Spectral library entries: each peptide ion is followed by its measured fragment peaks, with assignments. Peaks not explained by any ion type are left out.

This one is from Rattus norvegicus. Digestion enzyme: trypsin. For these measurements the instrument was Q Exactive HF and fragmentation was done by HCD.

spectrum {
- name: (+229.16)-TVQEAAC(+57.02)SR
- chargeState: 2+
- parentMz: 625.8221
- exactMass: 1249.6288
#peak_mz	I	label
112.088	15	imm. R-NH3
133.043	13	imm. C(cam)
158.092	13	y1-NH3
175.119	100	y1
230.171	78	whole tag
245.123	12	y2-NH3
303.227	10	a1
331.221	42	b1
412.276	23	b2-H2O
430.288	29	b2
558.343	16	b3
564.255	38	y5
616.821	39	p-H2O++
617.312	28	p-NH3++
687.384	34	b4
693.294	13	y6
758.430	19	b5
821.355	17	y7
829.455	30	b6
920.424	34	y8
}
Reliability: 0.99

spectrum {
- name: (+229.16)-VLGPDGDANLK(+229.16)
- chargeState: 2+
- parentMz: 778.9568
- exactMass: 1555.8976
#peak_mz	I	label
230.171	100	whole tag
301.244	32	a1
329.239	76	b1
376.276	43	y1
442.324	51	b2
489.363	11	y2
499.345	28	b3
603.403	7	y3
614.840	6	y10++
674.442	47	y4
711.427	46	b5
770.448	33	p-NH3++
829.458	12	y6-NH3
846.491	43	y6
883.475	26	b7
1058.573	17	y8
1068.546	7	b9
1115.591	39	y9
1228.676	31	y10
}
Reliability: 0.99

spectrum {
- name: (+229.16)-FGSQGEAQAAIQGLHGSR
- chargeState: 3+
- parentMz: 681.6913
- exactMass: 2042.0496
#peak_mz	I	label
101.071	28	imm. Q
102.056	23	imm. E
110.072	28	imm. H
175.119	19	y1
228.620	9	y4++
230.170	100	whole tag
319.174	28	y3
434.250	13	y8++
456.230	26	y4
496.274	22	y10-H2O++
521.294	17	b3
560.308	9	y11-H2O++
626.339	66	y6
649.353	43	b4
706.375	33	b5
737.372	17	y7-NH3
754.394	82	y7
807.426	9	a6
835.416	93	b6
867.480	46	y8
906.455	50	b7
938.514	65	y9
1009.560	46	y10
1034.527	20	b8
1105.553	16	b9
1137.609	12	y11
1176.579	16	b10
1208.665	18	y12
}
Reliability: 0.99

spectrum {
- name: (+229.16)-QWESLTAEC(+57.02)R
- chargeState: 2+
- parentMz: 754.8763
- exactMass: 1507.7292
#peak_mz	I	label
175.119	45	y1
230.171	100	whole tag
330.233	12	a1
335.150	39	y2
358.230	33	b1
673.353	13	b3
745.861	13	p-H2O++
760.394	16	b4
836.387	13	y7
956.508	17	b6-H2O
974.512	12	b6
1045.543	11	b7
1151.516	20	y9
1174.598	16	b8
}
Reliability: 0.99